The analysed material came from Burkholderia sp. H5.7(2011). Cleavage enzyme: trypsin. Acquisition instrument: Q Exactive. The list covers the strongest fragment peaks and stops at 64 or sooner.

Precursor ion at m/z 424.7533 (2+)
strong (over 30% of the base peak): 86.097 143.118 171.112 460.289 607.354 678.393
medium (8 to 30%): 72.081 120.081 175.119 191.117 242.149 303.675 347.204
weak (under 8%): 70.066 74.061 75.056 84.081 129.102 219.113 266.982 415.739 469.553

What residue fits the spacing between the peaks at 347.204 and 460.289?
A residue mass of 113.084, that of leucine or isoleucine (L/I), matches the observed gap of 113.085.

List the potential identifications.
1. GIAFLATR	99%

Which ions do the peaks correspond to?
74.061 [T immonium], 86.097 [L/I immonium], 120.081 [F immonium], 143.118 [a2], 171.112 [b2], 175.119 [y1], 191.117 [internal AF-CO], 219.113 [internal AF], 242.149 [b3], 347.204 [y3], 460.289 [y4], 607.354 [y5], 678.393 [y6]

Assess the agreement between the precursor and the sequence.
The calculated m/z equals 424.7531; accordingly, the error equals +0.5 ppm.

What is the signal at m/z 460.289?
The signal at m/z 460.289 corresponds to y4, namely the last 4 residues (LATR), charge 1+.

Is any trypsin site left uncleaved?
It has none.

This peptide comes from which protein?
Holo-[acyl-carrier-protein] synthase (acpS, A0AA88Z7G3, Burkholderia cepacia), residues 51 to 58 (other genes whose proteins hold it: 1).